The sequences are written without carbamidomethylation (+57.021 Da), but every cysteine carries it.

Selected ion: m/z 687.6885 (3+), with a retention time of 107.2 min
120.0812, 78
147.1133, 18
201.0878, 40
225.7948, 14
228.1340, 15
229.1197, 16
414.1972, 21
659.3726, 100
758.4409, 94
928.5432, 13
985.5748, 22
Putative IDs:
1. AELNPMAAMFGGIVGQEVVK	90%
Modifications: none
Calculated monoisotopic mass: 2060.0435 Da
Matched intensity: 97%
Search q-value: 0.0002
Source protein: E1 ubiquitin-activating enzyme (LOC101245462, A0A3Q7GMH0)
Residues: 428-447
Residues whose order the peaks leave open: A1-E2, L3-F10, G12-I13, G15-V19
Peaks accounted for:
120.0812,immonium F
147.1133,y1
201.0878,b2
228.1340,LN internal
229.1197,EV internal
414.1972,VGQE internal
659.3726,y6
758.4409,y7
928.5432,y9
985.5748,y10

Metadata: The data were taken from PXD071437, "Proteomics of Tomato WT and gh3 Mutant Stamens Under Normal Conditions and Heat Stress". Sample: Solanum lycopersicum. Conditions of this sample: strain: Micro-Tom; material: stamens from 10 mm floral buds. Digestion enzyme: trypsin. Mass spectrometer used: Q Exactive.